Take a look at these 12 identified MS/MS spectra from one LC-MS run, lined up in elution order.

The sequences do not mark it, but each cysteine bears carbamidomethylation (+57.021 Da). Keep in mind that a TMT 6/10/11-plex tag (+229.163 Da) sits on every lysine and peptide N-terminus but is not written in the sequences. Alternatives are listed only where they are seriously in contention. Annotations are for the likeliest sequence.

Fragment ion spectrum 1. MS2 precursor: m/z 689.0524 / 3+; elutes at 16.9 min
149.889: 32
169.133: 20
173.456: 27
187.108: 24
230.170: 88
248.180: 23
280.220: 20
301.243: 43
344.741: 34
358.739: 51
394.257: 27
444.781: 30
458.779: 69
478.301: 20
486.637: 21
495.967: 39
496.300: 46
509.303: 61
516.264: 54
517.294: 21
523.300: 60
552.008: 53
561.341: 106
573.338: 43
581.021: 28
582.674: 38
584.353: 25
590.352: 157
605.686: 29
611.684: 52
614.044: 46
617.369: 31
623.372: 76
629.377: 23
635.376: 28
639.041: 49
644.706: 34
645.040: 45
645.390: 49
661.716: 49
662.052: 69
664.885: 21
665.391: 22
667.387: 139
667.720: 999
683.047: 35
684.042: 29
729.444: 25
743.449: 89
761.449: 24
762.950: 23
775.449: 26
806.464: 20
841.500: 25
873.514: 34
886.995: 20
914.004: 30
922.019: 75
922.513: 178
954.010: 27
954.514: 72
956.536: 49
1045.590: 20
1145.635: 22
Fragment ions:
ion	m/z
tag ion	230.170
b2++	358.739
b3++	394.257
b4++	458.779
y5	516.264
b5++	523.300
precursor-CH4SO+++	667.720
precursor-H2O+++	683.047
b7++	775.449
b5	1045.590
Assignment: KEAEEM(+15.99)KPVSVD 90%

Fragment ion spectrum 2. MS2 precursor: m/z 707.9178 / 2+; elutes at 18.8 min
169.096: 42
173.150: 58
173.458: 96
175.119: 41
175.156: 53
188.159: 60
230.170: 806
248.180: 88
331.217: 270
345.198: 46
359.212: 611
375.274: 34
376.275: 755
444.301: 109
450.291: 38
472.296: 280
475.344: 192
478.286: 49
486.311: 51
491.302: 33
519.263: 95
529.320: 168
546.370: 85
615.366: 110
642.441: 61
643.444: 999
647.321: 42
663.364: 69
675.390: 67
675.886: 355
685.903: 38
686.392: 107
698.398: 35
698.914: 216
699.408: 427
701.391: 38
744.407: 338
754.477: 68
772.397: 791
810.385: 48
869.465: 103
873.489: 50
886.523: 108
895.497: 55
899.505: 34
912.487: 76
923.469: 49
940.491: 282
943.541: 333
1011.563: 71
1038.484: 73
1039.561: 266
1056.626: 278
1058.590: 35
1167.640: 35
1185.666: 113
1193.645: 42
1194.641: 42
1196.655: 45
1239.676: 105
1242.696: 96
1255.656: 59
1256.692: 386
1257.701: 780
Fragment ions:
ion	m/z
PA internal	169.096
tag ion	230.170
a1	331.217
b1	359.212
y1	376.275
a2	444.301
b2	472.296
y2	475.344
b3	529.320
precursor-H2O++	698.914
precursor-NH3++	699.408
a5	744.407
b5	772.397
b6	869.465
y6	886.523
b7-NH3	923.469
b7	940.491
y7	943.541
a8	1011.563
b8	1039.561
y8	1056.626
Assignment: ELGNEPAVK 99%

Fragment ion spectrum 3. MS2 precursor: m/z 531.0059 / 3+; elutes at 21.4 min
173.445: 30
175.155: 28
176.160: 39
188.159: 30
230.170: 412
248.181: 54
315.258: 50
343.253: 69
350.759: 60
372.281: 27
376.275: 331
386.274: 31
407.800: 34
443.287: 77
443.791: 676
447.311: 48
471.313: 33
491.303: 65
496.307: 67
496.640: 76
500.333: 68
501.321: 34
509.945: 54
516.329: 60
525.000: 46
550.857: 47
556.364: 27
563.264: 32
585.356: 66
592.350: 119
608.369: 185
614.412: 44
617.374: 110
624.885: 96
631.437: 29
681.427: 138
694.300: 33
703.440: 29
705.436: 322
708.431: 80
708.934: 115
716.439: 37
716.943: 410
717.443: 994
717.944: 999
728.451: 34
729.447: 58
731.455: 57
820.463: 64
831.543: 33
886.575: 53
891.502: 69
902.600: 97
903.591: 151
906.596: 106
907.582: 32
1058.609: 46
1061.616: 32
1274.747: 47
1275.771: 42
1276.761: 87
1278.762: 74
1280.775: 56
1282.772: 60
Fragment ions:
ion	m/z
tag ion	230.170
a1	315.258
b1	343.253
b2++	350.759
y1	376.275
b3++	386.274
b4++	443.791
y2	491.303
b5++	500.333
precursor-H2O+++	525.000
b6++	550.857
y3	592.350
b7++	608.369
y7++	624.885
y4	705.436
y5	820.463
b4	886.575
y6	891.502
Assignment: LKADLTDK 99%

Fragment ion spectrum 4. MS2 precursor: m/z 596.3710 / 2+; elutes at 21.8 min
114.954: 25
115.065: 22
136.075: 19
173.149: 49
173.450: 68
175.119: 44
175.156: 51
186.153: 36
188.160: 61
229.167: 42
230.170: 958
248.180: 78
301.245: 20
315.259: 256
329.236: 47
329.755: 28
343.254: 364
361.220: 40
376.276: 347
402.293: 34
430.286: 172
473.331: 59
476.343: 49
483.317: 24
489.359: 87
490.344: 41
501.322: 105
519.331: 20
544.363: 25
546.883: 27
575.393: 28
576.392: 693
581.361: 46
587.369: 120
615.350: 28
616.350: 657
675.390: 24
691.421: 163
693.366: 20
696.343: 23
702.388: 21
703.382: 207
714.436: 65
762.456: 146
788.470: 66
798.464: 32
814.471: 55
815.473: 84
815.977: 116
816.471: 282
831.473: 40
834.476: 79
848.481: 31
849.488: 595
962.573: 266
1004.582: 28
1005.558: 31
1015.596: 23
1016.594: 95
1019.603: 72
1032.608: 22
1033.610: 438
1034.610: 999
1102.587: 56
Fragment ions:
ion	m/z
tag ion	230.170
a1	315.259
b1	343.254
y1	376.276
a2	402.293
b2	430.286
a3	473.331
b3-H2O	483.317
y2	489.359
b3	501.322
y3	576.392
precursor-H2O++	587.369
b4	616.350
a5	675.390
y4	691.421
b5	703.382
y5	762.456
a6	788.470
b6	816.471
y6-H2O	831.473
y6	849.488
Assignment: LSADSLK 99%

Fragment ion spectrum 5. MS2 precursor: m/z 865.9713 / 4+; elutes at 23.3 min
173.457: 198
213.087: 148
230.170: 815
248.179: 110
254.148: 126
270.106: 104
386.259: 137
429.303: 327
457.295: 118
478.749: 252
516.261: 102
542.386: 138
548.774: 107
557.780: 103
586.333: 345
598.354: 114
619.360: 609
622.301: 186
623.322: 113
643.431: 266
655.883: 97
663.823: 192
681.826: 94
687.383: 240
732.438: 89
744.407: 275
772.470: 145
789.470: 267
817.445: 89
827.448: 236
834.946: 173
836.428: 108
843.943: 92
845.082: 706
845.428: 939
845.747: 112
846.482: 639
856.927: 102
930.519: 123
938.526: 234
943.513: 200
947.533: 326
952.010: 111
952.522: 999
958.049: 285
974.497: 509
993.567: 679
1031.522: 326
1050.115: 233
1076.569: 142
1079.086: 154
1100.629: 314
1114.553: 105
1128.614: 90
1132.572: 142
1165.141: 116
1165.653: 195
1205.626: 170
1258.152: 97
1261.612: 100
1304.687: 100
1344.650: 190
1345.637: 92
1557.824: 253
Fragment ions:
ion	m/z
tag ion	230.170
PGV internal	254.148
b2	386.259
a3	429.303
b3	457.295
IAK internal	542.386
b4	586.333
y3	619.360
TIAK internal	643.431
b5	687.383
y4	732.438
b6	744.407
y5	789.470
b7-H2O	827.448
y6	846.482
y7-NH3	930.519
b15-H2O++	943.513
y7	947.533
b15++	952.522
y14++	958.049
b8	974.497
y15++	993.567
b9	1031.522
y16++	1050.115
y8	1076.569
b18++	1079.086
y17++	1100.629
b10-H2O	1114.553
b19++	1128.614
b10	1132.572
y18++	1165.141
y18++ iso1	1165.653
y9	1205.626
b11	1261.612
y10	1304.687
b12-H2O	1344.650
y13	1557.824
Assignment: VGAETGTEGTETIAKPGVVEETGGIKQD 99%

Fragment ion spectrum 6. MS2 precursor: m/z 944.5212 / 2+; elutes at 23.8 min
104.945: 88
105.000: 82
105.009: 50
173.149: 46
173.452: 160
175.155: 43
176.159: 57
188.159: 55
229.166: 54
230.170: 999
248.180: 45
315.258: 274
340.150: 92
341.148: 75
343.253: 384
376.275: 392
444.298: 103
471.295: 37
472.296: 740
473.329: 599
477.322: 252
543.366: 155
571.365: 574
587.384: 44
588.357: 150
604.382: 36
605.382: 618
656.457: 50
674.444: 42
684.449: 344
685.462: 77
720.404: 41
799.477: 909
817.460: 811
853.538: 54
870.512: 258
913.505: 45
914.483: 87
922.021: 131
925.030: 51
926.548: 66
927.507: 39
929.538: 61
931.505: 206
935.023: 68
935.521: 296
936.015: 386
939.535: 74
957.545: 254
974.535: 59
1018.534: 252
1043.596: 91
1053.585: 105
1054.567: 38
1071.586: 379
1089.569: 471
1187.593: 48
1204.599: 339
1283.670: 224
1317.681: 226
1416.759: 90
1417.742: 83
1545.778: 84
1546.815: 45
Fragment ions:
ion	m/z
tag ion	230.170
a1	315.258
PDQ internal	341.148
b1	343.253
y1	376.275
a2	444.298
b2	472.296
y2	477.322
a3	543.366
b3	571.365
y3-NH3	588.357
y3	605.382
a4	656.457
b4	684.449
y4	720.404
b5	799.477
y5	817.460
b6	870.512
y6-NH3	914.483
y6	931.505
precursor-H2O++	935.521
precursor-NH3++	936.015
b7-H2O	939.535
b7	957.545
y7	1018.534
a8	1043.596
b8-H2O	1053.585
b8-NH3	1054.567
b8	1071.586
y8	1089.569
y9	1204.599
b10	1283.670
y10	1317.681
y11	1416.759
Assignment: IEVIDASNPDQTK 99%

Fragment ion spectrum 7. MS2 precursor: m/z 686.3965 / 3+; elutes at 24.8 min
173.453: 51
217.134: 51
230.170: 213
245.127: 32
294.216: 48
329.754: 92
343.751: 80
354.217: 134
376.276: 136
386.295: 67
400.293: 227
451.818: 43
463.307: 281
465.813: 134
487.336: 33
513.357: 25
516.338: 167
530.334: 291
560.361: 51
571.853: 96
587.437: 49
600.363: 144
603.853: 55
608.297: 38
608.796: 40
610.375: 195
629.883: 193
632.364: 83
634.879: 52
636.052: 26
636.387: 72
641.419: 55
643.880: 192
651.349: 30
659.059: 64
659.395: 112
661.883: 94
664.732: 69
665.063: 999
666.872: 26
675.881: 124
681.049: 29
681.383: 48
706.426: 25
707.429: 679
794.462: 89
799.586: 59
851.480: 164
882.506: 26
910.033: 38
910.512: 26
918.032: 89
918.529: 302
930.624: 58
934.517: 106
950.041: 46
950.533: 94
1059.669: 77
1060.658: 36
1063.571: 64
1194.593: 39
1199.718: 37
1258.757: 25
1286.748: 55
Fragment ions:
ion	m/z
PF-CO internal	217.134
tag ion	230.170
PF internal	245.127
b1++	294.216
b2++	343.751
y4++	354.217
y1	376.276
b3++	400.293
y2	463.307
b4++	465.813
b5++	530.334
b6++	603.853
y3	610.375
b7++	632.364
precursor-CH4SO+++	665.063
b8-H2O++	666.872
b8++	675.881
y4	707.429
y5	794.462
b3	799.586
y6	851.480
b4	930.624
y7-CH4SO	934.517
b5	1059.669
b7-CH4SO	1199.718
b8-CH4SO	1286.748
Assignment: KVLMEM(+15.99)GSPFSK 99%

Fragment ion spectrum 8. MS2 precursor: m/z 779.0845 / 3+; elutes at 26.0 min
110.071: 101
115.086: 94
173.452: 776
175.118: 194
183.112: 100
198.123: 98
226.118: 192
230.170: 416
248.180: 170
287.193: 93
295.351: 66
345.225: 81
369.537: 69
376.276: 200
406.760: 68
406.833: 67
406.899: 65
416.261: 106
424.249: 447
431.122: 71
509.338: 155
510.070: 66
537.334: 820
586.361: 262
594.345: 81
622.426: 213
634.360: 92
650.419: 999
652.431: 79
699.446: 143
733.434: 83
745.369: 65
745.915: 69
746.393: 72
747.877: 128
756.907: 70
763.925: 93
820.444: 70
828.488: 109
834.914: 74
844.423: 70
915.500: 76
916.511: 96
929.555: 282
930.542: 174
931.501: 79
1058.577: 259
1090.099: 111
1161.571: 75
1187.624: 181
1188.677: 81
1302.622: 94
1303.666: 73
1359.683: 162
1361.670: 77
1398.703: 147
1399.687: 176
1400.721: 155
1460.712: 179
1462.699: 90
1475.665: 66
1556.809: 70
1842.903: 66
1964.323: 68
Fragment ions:
ion	m/z
immonium H	110.071
y1	175.118
PQ-CO internal	198.123
PQ internal	226.118
tag ion	230.170
b1	287.193
y3	345.225
y4	416.261
b2	424.249
a3	509.338
b3	537.334
y6	586.361
a4	622.426
b4	650.419
y7	699.446
b12-H2O++	745.369
y8	828.488
y16-NH3++	834.914
y9	929.555
y10	1058.577
y11	1187.624
y13	1359.683
y14	1460.712
Assignment: GHLIPQTGDEETELGLAAVR 99%

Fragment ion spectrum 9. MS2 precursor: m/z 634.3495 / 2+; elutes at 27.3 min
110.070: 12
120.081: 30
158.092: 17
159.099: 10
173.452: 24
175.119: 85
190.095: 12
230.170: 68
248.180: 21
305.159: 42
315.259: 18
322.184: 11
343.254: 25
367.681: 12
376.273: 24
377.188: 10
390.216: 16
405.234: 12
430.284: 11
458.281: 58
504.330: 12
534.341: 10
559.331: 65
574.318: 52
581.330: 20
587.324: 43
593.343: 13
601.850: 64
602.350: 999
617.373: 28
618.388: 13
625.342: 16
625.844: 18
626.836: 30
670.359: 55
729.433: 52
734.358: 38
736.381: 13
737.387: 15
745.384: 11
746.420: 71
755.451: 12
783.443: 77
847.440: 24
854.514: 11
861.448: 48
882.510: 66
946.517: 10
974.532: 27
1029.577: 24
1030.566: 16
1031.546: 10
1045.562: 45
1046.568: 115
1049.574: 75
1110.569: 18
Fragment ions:
ion	m/z
immonium F	120.081
y1-NH3	158.092
y1	175.119
tag ion	230.170
y2-NH3	305.159
a1	315.259
y2	322.184
b1	343.254
a2	430.284
b2	458.281
y4	534.341
a3	559.331
b3	587.324
precursor-CH4SO++	602.350
y5-CH4SO	617.373
precursor-H2O++	625.342
precursor-H2O++ iso1	625.844
b4-CH4SO	670.359
b4	734.358
y6-CH4SO	746.420
b5-CH4SO	783.443
b5	847.440
y7-CH4SO	861.448
b6-CH4SO	882.510
b6	946.517
b7-CH4SO	1029.577
Assignment: LDEM(+15.99)IVFR 99%

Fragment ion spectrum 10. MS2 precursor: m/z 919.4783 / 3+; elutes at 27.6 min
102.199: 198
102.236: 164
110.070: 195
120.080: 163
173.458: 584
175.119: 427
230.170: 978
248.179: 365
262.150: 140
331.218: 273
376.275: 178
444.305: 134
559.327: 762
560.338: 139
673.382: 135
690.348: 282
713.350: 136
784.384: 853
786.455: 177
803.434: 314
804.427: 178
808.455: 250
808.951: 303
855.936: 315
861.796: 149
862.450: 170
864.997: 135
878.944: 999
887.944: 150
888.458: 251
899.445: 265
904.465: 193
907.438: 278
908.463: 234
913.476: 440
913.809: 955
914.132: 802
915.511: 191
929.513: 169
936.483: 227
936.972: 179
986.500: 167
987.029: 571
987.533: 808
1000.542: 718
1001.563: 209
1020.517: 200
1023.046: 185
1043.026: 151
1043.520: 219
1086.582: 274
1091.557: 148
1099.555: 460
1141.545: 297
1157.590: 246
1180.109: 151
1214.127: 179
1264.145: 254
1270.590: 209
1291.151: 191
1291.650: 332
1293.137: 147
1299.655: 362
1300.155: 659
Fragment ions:
ion	m/z
immonium H	110.070
y1	175.119
tag ion	230.170
y2	262.150
b1	331.218
b2	444.305
b3	559.327
y5	713.350
y6	784.384
b5	786.455
b10++	808.455
b10++ iso1	808.951
b11++	864.997
y12++	878.944
precursor-H2O+++	913.476
precursor-NH3+++	913.809
b12++	929.513
b13++	987.029
b13++ iso1	987.533
b7	1000.542
y15++	1043.026
y15++ iso1	1043.520
b15++	1086.582
y16++	1099.555
y9	1141.545
y10	1270.590
b18++	1291.650
Assignment: TLDINVDKEELEDAQWHSR 99%

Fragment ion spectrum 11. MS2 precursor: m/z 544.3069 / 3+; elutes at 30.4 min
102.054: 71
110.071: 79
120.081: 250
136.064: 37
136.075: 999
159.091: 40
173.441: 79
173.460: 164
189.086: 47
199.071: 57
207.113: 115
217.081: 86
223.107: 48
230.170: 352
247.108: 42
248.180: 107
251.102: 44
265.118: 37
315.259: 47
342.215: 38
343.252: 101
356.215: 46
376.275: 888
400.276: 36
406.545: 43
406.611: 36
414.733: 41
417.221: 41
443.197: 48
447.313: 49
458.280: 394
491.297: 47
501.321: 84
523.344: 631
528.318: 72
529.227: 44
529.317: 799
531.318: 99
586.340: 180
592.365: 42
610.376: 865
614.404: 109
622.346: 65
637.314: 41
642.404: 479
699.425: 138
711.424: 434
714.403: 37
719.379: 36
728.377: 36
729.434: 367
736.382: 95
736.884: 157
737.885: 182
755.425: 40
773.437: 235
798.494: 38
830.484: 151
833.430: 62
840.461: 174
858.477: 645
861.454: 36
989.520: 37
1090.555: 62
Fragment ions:
ion	m/z
immonium E	102.054
immonium F	120.081
immonium Y	136.075
SE-CO internal	189.086
SE-H2O internal	199.071
SE internal	217.081
YS-CO internal	223.107
tag ion	230.170
YS internal	251.102
a1	315.259
b1	343.252
y1	376.275
b2	458.280
a3	501.321
y2	523.344
b3	529.317
y3-H2O	592.365
y3	610.376
a4	614.404
b4	642.404
b5-H2O	711.424
b5	729.434
y4-H2O	755.425
y4	773.437
a6	830.484
b6-H2O	840.461
b6	858.477
y6	989.520
b8-H2O	1090.555
Assignment: IDAISEYSFK 99%

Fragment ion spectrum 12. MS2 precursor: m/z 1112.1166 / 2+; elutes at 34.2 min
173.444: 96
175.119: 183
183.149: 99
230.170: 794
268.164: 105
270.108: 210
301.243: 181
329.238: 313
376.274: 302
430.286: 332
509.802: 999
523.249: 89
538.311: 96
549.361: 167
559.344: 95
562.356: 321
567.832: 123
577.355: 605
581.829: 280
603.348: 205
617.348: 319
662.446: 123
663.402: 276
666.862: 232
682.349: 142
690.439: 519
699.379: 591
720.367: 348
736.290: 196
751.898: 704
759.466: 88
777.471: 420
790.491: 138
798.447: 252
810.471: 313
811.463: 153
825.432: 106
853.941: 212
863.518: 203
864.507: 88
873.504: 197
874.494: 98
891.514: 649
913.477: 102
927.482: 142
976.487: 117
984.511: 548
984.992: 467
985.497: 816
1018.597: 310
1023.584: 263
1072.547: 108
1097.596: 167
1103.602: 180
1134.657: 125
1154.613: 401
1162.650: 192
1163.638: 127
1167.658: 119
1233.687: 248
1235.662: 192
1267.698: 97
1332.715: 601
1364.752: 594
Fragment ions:
ion	m/z
tag ion	230.170
a1	301.243
b1	329.238
y1	376.274
b2	430.286
PPDNV internal	523.249
a3	549.361
b3-H2O	559.344
y2	562.356
b3	577.355
a4	662.446
y3	663.402
y9++	666.862
b4	690.439
b5-H2O	759.466
b5	777.471
y4	810.471
a6	863.518
b6-H2O	873.504
b6-NH3	874.494
b6	891.514
y6	1023.584
precursor-NH3++	1103.602
y8	1235.662
y9	1332.715
Assignment: VTFISNPPDNVFTWK 99%

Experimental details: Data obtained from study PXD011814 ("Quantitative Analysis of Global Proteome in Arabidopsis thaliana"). Organism(s): Arabidopsis thaliana. Liquid nitrogen grinding, urea lysis, TCA precipitation, trypsin digestion, TMT 6-plex labelling, high pH RP-HPLC into 18 fractions, nanoLC-MS/MS on Q Exactive with EASY-nLC 1000. Conditions of this sample: material: seedling. Peptides were generated by digestion with trypsin. The mass spectrometer used was Q Exactive, with HCD as the fragmentation method.